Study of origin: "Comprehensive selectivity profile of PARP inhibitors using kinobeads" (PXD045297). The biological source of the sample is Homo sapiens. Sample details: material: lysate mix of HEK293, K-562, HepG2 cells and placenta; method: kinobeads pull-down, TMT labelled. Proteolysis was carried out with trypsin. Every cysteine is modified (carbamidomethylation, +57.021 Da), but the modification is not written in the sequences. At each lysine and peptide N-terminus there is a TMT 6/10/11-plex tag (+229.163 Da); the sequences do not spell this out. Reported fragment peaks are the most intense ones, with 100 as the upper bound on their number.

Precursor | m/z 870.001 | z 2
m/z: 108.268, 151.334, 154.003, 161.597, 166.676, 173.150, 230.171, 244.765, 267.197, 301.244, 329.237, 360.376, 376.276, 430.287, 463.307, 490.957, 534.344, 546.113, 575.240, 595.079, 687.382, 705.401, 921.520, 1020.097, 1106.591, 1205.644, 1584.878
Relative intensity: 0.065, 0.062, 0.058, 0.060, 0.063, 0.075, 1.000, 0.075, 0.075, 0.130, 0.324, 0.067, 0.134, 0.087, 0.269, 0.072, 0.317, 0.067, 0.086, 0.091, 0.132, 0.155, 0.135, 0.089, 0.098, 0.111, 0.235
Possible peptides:
  VTSSTISSNVASK (secure)
Bonds covered: 8 of 12
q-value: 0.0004
Protein: Keratin, type II cytoskeletal 2 epidermal (KRT2, P35908)
Protein positions: 503-515
Taxon: Homo sapiens
Precursor neutral mass: 1737.987 Da
Cleavage: one end was not made by the enzyme
Residues the ladder does not order: S3-T5, S7-N9
Annotation:
whole tag: 230.171
a1: 301.244
b1: 329.237
y1: 376.276
b2: 430.287
y2: 463.307
y3: 534.344
b5-H2O: 687.382
b5: 705.401
y7: 921.520
b9: 1106.591
b10: 1205.644